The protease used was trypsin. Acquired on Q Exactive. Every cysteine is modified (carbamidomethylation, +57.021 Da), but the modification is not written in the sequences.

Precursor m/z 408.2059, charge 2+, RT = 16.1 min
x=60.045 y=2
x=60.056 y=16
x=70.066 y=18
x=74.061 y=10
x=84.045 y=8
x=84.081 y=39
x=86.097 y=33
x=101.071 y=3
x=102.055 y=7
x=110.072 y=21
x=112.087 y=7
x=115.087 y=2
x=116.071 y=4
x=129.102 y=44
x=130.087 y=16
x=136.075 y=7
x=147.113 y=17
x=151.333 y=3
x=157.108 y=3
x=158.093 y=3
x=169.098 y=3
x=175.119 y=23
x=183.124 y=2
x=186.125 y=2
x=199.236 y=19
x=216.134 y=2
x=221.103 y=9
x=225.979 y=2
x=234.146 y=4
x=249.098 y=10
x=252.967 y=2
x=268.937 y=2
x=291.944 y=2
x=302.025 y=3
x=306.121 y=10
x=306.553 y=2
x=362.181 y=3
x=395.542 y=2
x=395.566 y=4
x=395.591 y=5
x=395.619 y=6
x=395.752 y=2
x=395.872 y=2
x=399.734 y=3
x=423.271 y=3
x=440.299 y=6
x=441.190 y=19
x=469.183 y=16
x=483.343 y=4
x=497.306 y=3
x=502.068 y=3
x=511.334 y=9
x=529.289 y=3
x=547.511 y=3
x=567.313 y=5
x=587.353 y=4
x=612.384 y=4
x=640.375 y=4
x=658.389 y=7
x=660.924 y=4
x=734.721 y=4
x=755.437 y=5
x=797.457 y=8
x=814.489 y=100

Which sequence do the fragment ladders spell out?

The precursor m/z of 408.2059 at charge 2+ translates to a neutral mass of 814.397 Da.

In the y series, reading runs from the C-terminus and begins at water plus a proton (19.018):
y1 147.113: +128.095 = K
y2 234.146: +87.033 = S
y? 567.313: +333.167 = tentatively F + W, order unknown
Delta (MH+ - last y): 248.09 = tentatively M(+15.99) + T, order unknown

Stepping through the b ions from the N-terminus, beginning from a proton (1.007):
b2 249.098: +248.091 = tentatively M(+15.99) + T, order unknown
b3 306.121: +57.023 = G
b4 469.183: +163.062 = Y
Difference between MH+ less water and the last b ion: 328.21 = a gap, not read here

The complement of y 234.146 lies 113.08 from b 469.183: L/I

Together the steps give [248.091 Da]GYLSK, with each open stretch written as its mass. L = Leu or Ile.

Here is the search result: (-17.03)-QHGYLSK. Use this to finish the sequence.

248.091 = (-17.03)-QH (calculated 248.091)
Total: 814.397 Da calculated, 814.397 Da from the precursor.

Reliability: 0.99
Annotated peaks: 60.045 = imm(S) | 84.045 = a1 | 84.081 = imm(K-NH3) | 86.097 = imm(L/I) | 101.071 = imm(Q) | 110.072 = imm(H) | 129.102 = y1-H2O | 130.087 = y1-NH3 | 136.075 = imm(Y) | 147.113 = y1 | 216.134 = y2-H2O | 221.103 = a2 | 234.146 = y2 | 249.098 = b2 | 306.121 = b3 | 441.190 = a4 | 469.183 = b4 | 567.313 = y5
Likely interfering peptide: RAVIAER/2 at m/z 407.75, with 175.119 = y1 | 440.299 = b4 | 511.334 = b5 | 587.353 = y5 | 640.375 = b6 | 658.389 = y6